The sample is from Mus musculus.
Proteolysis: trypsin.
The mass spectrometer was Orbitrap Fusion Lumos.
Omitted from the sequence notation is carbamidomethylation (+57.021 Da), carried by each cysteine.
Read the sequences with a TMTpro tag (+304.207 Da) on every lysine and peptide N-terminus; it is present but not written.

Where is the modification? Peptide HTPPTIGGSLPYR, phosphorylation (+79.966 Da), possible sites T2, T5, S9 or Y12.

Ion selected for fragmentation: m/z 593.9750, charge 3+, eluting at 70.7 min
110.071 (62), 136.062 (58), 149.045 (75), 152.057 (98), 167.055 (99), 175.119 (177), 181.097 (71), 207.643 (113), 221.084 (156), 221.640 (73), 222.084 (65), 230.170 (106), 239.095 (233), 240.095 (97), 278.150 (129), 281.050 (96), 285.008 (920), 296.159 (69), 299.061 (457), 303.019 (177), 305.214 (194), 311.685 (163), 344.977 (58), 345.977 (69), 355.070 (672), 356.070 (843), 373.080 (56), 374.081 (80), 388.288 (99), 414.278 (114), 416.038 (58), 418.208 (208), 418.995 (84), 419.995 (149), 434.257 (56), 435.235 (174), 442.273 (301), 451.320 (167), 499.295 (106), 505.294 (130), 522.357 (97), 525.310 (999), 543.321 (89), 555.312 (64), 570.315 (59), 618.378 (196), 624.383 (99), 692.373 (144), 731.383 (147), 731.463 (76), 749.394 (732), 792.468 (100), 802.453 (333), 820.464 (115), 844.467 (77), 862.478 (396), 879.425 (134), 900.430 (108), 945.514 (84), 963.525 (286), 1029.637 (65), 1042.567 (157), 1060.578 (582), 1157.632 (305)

It sits on T2: HT(ph)PPTIGGSLPYR. With the modification on T2 there is a fit to y9+ at 963.525, y10+ at 1060.578 and y11+ at 1157.632; with it on T5 there is not. Agreement with y7+ at 749.394, y8+ at 862.478 and y10+ at 1060.578 is found for T2 but not for S9. y7+ at 749.394, y8+ at 862.478 and y10+ at 1060.578 can be explained by T2 but not by Y12.

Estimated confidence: secure
Interpreted peaks:
ion	m/z
y1+	175.119
y3+	435.235
y6+	692.373
y7+	749.394
y8+	862.478
y9+	963.525
y10+	1060.578
y11+	1157.632
b1+	442.273
b1++	221.640
y3-NH3+	418.208
y7-H2O+	731.383
y8-H2O+	844.467
y9-H2O+	945.514
y10-H2O+	1042.567
y11-H2O++	570.315
b2-H3PO4+	525.310
b3-H3PO4++	311.685
b5-H3PO4+	820.464
b5-H2O+	900.430
a1+	414.278
int. PPT-H2O	278.150
int. PPT	296.159
immonium H	110.071
cleaved tag	305.214